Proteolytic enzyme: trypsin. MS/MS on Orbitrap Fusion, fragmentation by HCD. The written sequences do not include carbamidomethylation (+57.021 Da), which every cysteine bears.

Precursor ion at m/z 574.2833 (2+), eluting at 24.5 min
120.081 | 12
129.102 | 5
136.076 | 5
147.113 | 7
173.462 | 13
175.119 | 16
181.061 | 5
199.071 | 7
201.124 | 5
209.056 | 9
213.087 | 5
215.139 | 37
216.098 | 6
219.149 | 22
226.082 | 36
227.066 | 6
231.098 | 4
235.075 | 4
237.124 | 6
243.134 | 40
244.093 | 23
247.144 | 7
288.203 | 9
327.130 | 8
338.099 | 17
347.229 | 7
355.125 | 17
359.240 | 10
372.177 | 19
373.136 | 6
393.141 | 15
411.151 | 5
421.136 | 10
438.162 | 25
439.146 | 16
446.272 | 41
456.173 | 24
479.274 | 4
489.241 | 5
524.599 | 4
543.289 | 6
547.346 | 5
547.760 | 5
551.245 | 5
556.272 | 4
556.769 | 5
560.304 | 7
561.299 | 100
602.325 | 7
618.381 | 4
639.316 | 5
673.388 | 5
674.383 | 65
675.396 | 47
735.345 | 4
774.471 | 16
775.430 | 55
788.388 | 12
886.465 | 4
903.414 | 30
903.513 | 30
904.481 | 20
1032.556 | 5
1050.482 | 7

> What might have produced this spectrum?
{"ENETLDSALR": 0.99}

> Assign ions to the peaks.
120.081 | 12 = unknown
129.102 | 5 = unknown
136.076 | 5 = unknown
147.113 | 7 = unknown
173.462 | 13 = unknown
175.119 | 16 = y1
181.061 | 5 = unknown
199.071 | 7 = unknown
201.124 | 5 = unknown
209.056 | 9 = unknown
213.087 | 5 = int(ET-H2O)
215.139 | 37 = int(TL)
216.098 | 6 = a2
219.149 | 22 = unknown
226.082 | 36 = b2-H2O
227.066 | 6 = b2-NH3
231.098 | 4 = int(ET)
235.075 | 4 = unknown
237.124 | 6 = unknown
243.134 | 40 = unknown
244.093 | 23 = b2
247.144 | 7 = unknown
288.203 | 9 = y2
327.130 | 8 = unknown
338.099 | 17 = unknown
347.229 | 7 = unknown
355.125 | 17 = b3-H2O
359.240 | 10 = y3
372.177 | 19 = unknown
373.136 | 6 = b3
393.141 | 15 = unknown
411.151 | 5 = unknown
421.136 | 10 = unknown
438.162 | 25 = unknown
439.146 | 16 = unknown
446.272 | 41 = y4
456.173 | 24 = b4-H2O
479.274 | 4 = unknown
489.241 | 5 = unknown
524.599 | 4 = unknown
543.289 | 6 = y5-H2O
547.346 | 5 = unknown
547.760 | 5 = unknown
551.245 | 5 = unknown
556.272 | 4 = unknown
556.769 | 5 = unknown
560.304 | 7 = unknown
561.299 | 100 = y5
602.325 | 7 = unknown
618.381 | 4 = unknown
639.316 | 5 = unknown
673.388 | 5 = unknown
674.383 | 65 = y6
675.396 | 47 = unknown
735.345 | 4 = unknown
774.471 | 16 = unknown
775.430 | 55 = y7
788.388 | 12 = unknown
886.465 | 4 = y8-H2O
903.414 | 30 = unknown
903.513 | 30 = unknown
904.481 | 20 = y8
1032.556 | 5 = unknown
1050.482 | 7 = unknown
Probably co-isolated: LEEVGATVTVK, 2+, precursor 573.32. Ions: 147.113 = y1; 243.134 = b2; 347.229 = y3; 372.177 = b3; 547.346 = y5; 618.381 = y6; 774.471 = y8; 903.513 = y9; 1032.556 = y10